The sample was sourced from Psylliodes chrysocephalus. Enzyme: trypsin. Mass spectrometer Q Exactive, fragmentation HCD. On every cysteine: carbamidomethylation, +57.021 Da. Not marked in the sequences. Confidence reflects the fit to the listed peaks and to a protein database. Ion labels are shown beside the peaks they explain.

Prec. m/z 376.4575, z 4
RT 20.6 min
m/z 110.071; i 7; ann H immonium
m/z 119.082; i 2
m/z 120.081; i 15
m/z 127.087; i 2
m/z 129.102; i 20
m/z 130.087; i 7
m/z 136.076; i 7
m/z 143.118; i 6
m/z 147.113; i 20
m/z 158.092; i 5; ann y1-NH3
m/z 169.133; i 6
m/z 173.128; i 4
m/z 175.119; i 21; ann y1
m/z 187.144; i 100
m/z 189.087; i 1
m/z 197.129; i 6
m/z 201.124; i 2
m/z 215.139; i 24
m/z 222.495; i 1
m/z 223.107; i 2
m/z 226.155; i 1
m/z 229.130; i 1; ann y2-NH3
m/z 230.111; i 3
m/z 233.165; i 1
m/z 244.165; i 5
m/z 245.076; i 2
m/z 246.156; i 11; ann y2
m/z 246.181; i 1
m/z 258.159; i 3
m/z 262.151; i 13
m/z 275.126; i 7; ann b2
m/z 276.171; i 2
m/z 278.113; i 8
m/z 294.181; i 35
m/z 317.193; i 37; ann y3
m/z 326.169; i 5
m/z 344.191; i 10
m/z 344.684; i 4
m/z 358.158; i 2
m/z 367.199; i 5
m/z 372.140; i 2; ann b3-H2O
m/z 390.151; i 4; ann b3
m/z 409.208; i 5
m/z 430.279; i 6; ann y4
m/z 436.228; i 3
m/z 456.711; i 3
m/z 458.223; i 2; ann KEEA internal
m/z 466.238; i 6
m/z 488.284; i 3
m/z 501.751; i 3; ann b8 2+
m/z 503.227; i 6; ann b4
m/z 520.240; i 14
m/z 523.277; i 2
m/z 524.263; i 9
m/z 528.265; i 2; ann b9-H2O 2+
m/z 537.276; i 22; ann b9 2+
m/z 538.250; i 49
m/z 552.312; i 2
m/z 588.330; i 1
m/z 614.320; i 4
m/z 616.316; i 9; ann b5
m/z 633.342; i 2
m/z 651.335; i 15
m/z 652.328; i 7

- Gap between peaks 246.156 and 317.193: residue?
  A residue mass of 71.037, that of alanine (A), matches the observed gap of 71.037.

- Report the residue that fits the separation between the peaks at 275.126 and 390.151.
  Observed 115.025, residue mass 115.027, matched to aspartate (D).

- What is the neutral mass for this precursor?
  M = (m/z − 1.00728) × 4 = 1501.801 Da.

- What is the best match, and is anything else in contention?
  #1 HHDLIKEEALAAR, very strong

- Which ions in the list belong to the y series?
  y1, y2, y3 and y4.

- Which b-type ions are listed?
  b2, b3, b4, b5, b8 and b9.

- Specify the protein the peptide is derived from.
  Sarcosine dehydrogenase (PSYICH_LOCUS4877, A0A9P0GBV2), residues 520 to 532.